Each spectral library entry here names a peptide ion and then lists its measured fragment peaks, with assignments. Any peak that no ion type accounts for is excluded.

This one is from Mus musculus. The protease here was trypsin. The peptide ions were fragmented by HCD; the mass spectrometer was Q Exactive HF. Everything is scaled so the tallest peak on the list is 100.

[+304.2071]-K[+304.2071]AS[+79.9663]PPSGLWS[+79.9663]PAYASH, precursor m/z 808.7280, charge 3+
[136.076,9] = imm Y; [156.077,100] = y_1; [169.097,8] = int. PA; [225.098,34] = y_2-H2O; [243.109,40] = y_2
[296.135,5] = y_3-H2O; [305.214,13] = cleaved tag; [314.146,20] = y_3; [332.160,7] = int. PAY; [369.262,12] = b_1²⁺
[404.781,6] = b_2²⁺; [439.291,54] = b_3-H3PO4²⁺; [452.251,6] = int. PPSGL; [477.210,9] = y_4; [487.818,8] = b_4-H3PO4²⁺
[608.371,17] = b_7-H3PO4²⁺; [645.299,13] = y_6; [664.913,30] = b_8-H3PO4²⁺; [713.901,7] = b_8²⁺; [737.517,11] = b_1
[877.576,34] = b_3-H3PO4; [1351.641,8] = y_13-H3PO4
Assignment confidence: secure

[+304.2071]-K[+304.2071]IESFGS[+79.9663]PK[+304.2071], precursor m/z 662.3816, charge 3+
[305.214,58] = cleaved tag; [369.262,27] = b_1²⁺; [425.804,7] = b_2²⁺; [451.320,63] = y_1; [490.325,18] = b_3²⁺
[533.841,11] = b_4²⁺; [548.373,100] = y_2; [617.395,7] = y_3-H3PO4; [629.723,9] = precursor-H3PO4³⁺; [670.398,25] = b_7-H3PO4²⁺
[674.416,19] = y_4-H3PO4; [718.925,7] = b_8-H3PO4²⁺; [737.517,11] = b_1; [908.517,9] = y_6-H3PO4
Assignment confidence: secure

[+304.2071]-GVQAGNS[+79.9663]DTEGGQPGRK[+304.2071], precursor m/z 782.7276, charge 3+
[305.215,91] = cleaved tag; [362.236,85] = b_1; [372.738,21] = y_4-NH3²⁺; [381.251,27] = y_4²⁺; [433.310,47] = a_2
[451.320,90] = y_1; [461.304,76] = b_2; [502.302,66] = y_7²⁺; [589.364,94] = b_3; [617.348,75] = y_9²⁺
[660.401,57] = b_4; [717.422,32] = b_5; [744.469,72] = y_4-NH3; [750.069,100] = precursor-H3PO4³⁺; [761.495,72] = y_4
[831.465,32] = b_6; [1003.597,43] = y_7; [1015.514,35] = b_8-H3PO4; [1233.688,48] = y_9; [1588.803,25] = y_13-H3PO4
Assignment confidence: secure